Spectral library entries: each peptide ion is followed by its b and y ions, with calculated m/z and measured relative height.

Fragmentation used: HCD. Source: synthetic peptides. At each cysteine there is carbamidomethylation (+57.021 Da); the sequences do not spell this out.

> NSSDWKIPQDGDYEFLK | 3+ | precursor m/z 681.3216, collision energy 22
• 147.113 2 <y(1)>
• 202.082 36 <b(2)>
• 404.141 5 <b(4)>
• 528.759 2 <b(9)++>
• 590.221 2 <b(5)>
• 606.283 59 <y(10)++>
• 662.825 5 <y(11)++>
• 699.371 5 <y(5)>
• 718.315 5 <b(6)>
• 726.872 11 <y(12)++>
• 819.912 27 <y(13)++>
• 831.400 20 <b(7)>
• 871.420 9 <y(7)>
• 877.425 34 <y(14)++>
• 920.941 100 <y(15)++>
• 964.457 9 <y(16)++>
• 986.447 16 <y(8)>
• 1114.505 2 <y(9)>
• 1211.558 14 <y(10)>

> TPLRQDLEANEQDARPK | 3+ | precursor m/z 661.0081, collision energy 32
• 147.113 9 <y(1)>
• 199.108 13 <b(2)>
• 236.156 10 <y(4)++>
• 244.166 35 <y(2)>
• 293.669 3 <y(5)++>
• 298.679 1 <b(5)++>
• 312.192 4 <b(3)>
• 356.193 69 <b(6)++>
• 357.698 12 <y(6)++>
• 400.267 15 <y(3)>
• 412.735 31 <b(7)++>
• 422.220 14 <y(7)++>
• 468.293 5 <b(4)>
• 471.304 98 <y(4)>
• 477.256 81 <b(8)++>
• 479.241 27 <y(8)++>
• 512.775 35 <b(9)++>
• 514.760 32 <y(9)++>
• 569.796 22 <b(10)++>
• 579.281 6 <y(10)++>
• 586.331 100 <y(5)>
• 596.352 6 <b(5)>
• 634.318 25 <b(11)++>
• 635.823 6 <y(11)++>
• 711.378 65 <b(6)>
• 714.389 97 <y(6)>
• 755.860 4 <b(13)++>
• 757.366 2 <y(13)++>
• 824.462 52 <b(7)>
• 835.416 7 <y(14)++>
• 843.432 53 <y(7)>
• 869.429 23 <b(15)++>
• 891.958 9 <y(15)++>
• 953.505 73 <b(8)>
• 957.475 49 <y(8)>
• 1024.542 50 <b(9)>
• 1028.512 30 <y(9)>
• 1138.585 17 <b(10)>
• 1157.555 8 <y(10)>
• 1267.628 8 <b(11)>
• 1510.713 2 <b(13)>

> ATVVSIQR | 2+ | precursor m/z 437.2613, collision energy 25
• 173.092 22 <b(2)>
• 175.119 4 <y(1)>
• 272.160 8 <b(3)>
• 301.685 2 <y(5)++>
• 303.178 4 <y(2)>
• 351.219 7 <y(6)++>
• 371.229 4 <b(4)>
• 401.743 2 <y(7)++>
• 416.262 10 <y(3)>
• 503.294 93 <y(4)>
• 602.362 100 <y(5)>
• 701.430 56 <y(6)>
• 802.478 2 <y(7)>

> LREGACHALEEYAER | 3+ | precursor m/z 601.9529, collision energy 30
• 175.119 14 <y(1)>
• 375.199 6 <y(3)>
• 412.695 100 <b(7)++>
• 448.214 100 <b(8)++>
• 504.756 27 <b(9)++>
• 527.294 8 <b(5)>
• 538.262 20 <y(4)>
• 559.267 10 <y(9)++>
• 569.277 19 <b(10)++>
• 633.798 18 <b(11)++>
• 639.283 1 <y(10)++>
• 667.305 30 <y(5)>
• 687.324 47 <b(6)>
• 703.312 1 <y(12)++>
• 715.330 7 <b(12)++>
• 750.849 4 <b(13)++>
• 767.833 5 <y(13)++>
• 796.347 64 <y(6)>
• 815.370 3 <b(14)++>
• 824.383 9 <b(7)>
• 895.420 4 <b(8)>
• 909.431 72 <y(7)>
• 980.468 42 <y(8)>
• 1117.527 1 <y(9)>

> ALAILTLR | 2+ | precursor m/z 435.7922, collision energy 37
• 175.119 40 <y(1)>
• 185.128 97 <b(2)>
• 256.166 26 <b(3)>
• 288.203 7 <y(2)>
• 369.250 1 <b(4)>
• 389.251 27 <y(3)>
• 400.274 1 <y(7)++>
• 502.335 74 <y(4)>
• 615.419 43 <y(5)>
• 686.456 100 <y(6)>
• 799.540 2 <y(7)>

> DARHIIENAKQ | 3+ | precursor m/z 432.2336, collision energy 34
• 147.076 44 <y(1)>
• 240.619 14 <b(4)++>
• 275.171 15 <y(2)>
• 297.161 19 <b(5)++>
• 343.172 27 <b(3)>
• 346.208 7 <y(3)>
• 353.703 9 <b(6)++>
• 418.225 16 <b(7)++>
• 460.251 8 <y(4)>
• 475.246 19 <b(8)++>
• 480.231 100 <b(4)>
• 510.765 5 <b(9)++>
• 589.294 14 <y(5)>
• 593.315 47 <b(5)>
• 702.378 7 <y(6)>
• 706.399 9 <b(6)>
• 835.442 7 <b(7)>
• 949.485 6 <b(8)>
• 1020.522 3 <b(9)>

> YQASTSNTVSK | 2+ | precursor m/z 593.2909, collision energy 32
• 147.113 3 <y(1)>
• 234.145 15 <y(2)>
• 292.129 68 <b(2)>
• 333.213 6 <y(3)>
• 363.166 14 <b(3)>
• 434.261 7 <y(4)>
• 511.759 2 <y(10)++>
• 548.304 4 <y(5)>
• 635.336 10 <y(6)>
• 736.384 11 <y(7)>
• 823.416 30 <y(8)>
• 894.453 100 <y(9)>
• 1022.511 2 <y(10)>

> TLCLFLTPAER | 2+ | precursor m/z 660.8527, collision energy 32
• 175.119 10 <y(1)>
• 215.139 21 <b(2)>
• 375.170 30 <b(3)>
• 472.251 40 <y(4)>
• 488.254 4 <b(4)>
• 553.787 1 <y(9)++>
• 573.299 47 <y(5)>
• 635.322 3 <b(5)>
• 686.383 64 <y(6)>
• 833.452 100 <y(7)>
• 946.536 44 <y(8)>
• 1106.566 41 <y(9)>

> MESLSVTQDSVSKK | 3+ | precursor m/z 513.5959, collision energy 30
• 147.113 20 <y(1)>
• 261.090 63 <b(2)>
• 274.674 4 <y(5)++>
• 275.208 8 <y(2)>
• 332.187 3 <y(6)++>
• 348.122 16 <b(3)>
• 362.240 27 <y(3)>
• 396.217 5 <y(7)++>
• 446.740 29 <y(8)++>
• 461.206 2 <b(4)>
• 461.308 9 <y(4)>
• 496.275 16 <y(9)++>
• 539.791 63 <y(10)++>
• 548.238 8 <b(5)>
• 548.340 31 <y(5)>
• 596.333 26 <y(11)++>
• 639.849 100 <y(12)++>
• 647.307 3 <b(6)>
• 663.367 46 <y(6)>
• 704.370 51 <y(13)++>
• 791.426 32 <y(7)>
• 892.473 75 <y(8)>
• 991.542 17 <y(9)>
• 1078.574 35 <y(10)>
• 1191.658 1 <y(11)>

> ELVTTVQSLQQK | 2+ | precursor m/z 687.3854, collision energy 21
• 147.113 9 <y(1)>
• 243.134 60 <b(2)>
• 275.171 17 <y(2)>
• 342.202 34 <b(3)>
• 403.230 27 <y(3)>
• 415.740 2 <y(7)++>
• 443.250 15 <b(4)>
• 466.264 3 <y(8)++>
• 516.314 13 <y(4)>
• 516.788 22 <y(9)++>
• 544.298 10 <b(5)>
• 566.322 34 <y(10)++>
• 603.346 45 <y(5)>
• 622.864 3 <y(11)++>
• 643.366 11 <b(6)>
• 731.405 82 <y(6)>
• 771.425 9 <b(7)>
• 830.473 48 <y(7)>
• 858.457 4 <b(8)>
• 931.521 48 <y(8)>
• 971.541 4 <b(9)>
• 1032.568 100 <y(9)>
• 1099.599 5 <b(10)>
• 1131.637 31 <y(10)>
• 1227.658 4 <b(11)>

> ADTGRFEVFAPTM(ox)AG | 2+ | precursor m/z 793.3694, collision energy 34
• 147.076 3 <y(2)>
• 294.112 43 <y(3)>
• 389.180 4 <b(7)++>
• 395.159 16 <y(4)>
• 438.714 2 <b(8)++>
• 492.212 68 <y(5)>
• 501.242 8 <b(5)>
• 512.248 5 <b(9)++>
• 547.767 4 <b(10)++>
• 563.249 13 <y(6)>
• 648.310 3 <b(6)>
• 777.353 28 <b(7)>
• 876.421 26 <b(8)>
• 1023.489 46 <b(9)>
• 1094.526 100 <b(10)>
• 1292.627 6 <b(12)>

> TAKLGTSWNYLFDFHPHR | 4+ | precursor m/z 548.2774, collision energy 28
• 173.092 13 <b(2)>
• 175.119 15 <y(1)>
• 205.119 2 <y(3)++>
• 273.648 5 <y(4)++>
• 286.674 1 <b(6)++>
• 301.187 3 <b(3)>
• 312.178 7 <y(2)>
• 330.190 2 <b(7)++>
• 347.183 27 <y(5)++>
• 356.851 3 <y(8)+++>
• 404.696 12 <y(6)++>
• 409.231 90 <y(3)>
• 411.205 2 <y(9)+++>
• 414.271 5 <b(4)>
• 423.229 6 <b(8)++>
• 471.293 3 <b(5)>
• 478.230 97 <y(7)++>
• 480.251 9 <b(9)++>
• 511.246 3 <y(11)+++>
• 534.772 100 <y(8)++>
• 540.257 2 <y(12)+++>
• 546.290 18 <y(4)>
• 561.783 7 <b(10)++>
• 572.340 8 <b(6)>
• 616.304 72 <y(9)++>
• 659.372 33 <b(7)>
• 673.325 83 <y(10)++>
• 693.358 20 <y(5)>
• 697.018 2 <y(17)+++>
• 766.365 8 <y(11)++>
• 808.385 19 <y(6)>
• 809.881 2 <y(12)++>
• 845.452 10 <b(8)>
• 888.916 1 <y(14)++>
• 945.458 2 <y(15)++>
• 955.453 23 <y(7)>
• 959.495 14 <b(9)>
• 1068.537 5 <y(8)>
• 1122.558 3 <b(10)>